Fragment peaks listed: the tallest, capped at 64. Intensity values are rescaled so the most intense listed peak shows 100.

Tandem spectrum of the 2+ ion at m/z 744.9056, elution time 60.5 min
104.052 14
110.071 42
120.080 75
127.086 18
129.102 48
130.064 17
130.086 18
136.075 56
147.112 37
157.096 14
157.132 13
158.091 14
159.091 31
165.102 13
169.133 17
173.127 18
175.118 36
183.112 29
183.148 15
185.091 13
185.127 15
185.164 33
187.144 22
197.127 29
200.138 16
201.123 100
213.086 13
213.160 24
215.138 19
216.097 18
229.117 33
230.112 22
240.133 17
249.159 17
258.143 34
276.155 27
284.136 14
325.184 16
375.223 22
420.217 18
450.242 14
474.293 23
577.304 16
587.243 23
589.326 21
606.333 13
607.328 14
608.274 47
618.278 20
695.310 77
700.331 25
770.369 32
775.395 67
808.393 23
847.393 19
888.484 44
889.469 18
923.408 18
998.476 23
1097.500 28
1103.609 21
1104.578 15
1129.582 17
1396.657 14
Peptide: LTQSK(carb)IWDVVEK (90%)
Chemical formula: C67H109N17O21
Theoretical neutral mass: 1487.7984 Da
Backbone bonds with an ion: 7 of 11
Protein: Complement C3 (C3, P01024)
Residues: 611-622
Residues the ladder does not order: L1-T2, Q3-K5, W7-D8
Peak assignments: 129.102: y(1)-H2O | 130.086: y(1)-NH3 | 147.112: y(1) | 159.091: imm W | 187.144: a(2) | 197.127: b(2)-H2O | 215.138: b(2) | 258.143: y(2)-H2O | 276.155: y(2) | 325.184: b(3)-H2O | 375.223: y(3) | 474.293: y(4) | 607.328: b(10)++ | 775.395: y(6) | 888.484: y(7) | 1129.582: y(9)-NH3

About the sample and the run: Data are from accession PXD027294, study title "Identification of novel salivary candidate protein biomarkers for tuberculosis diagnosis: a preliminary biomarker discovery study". Biological source: Homo sapiens. Recorded for this sample: material: saliva. Enzymatic digestion was performed using trypsin. Instrument: Q Exactive (fragmentation by HCD).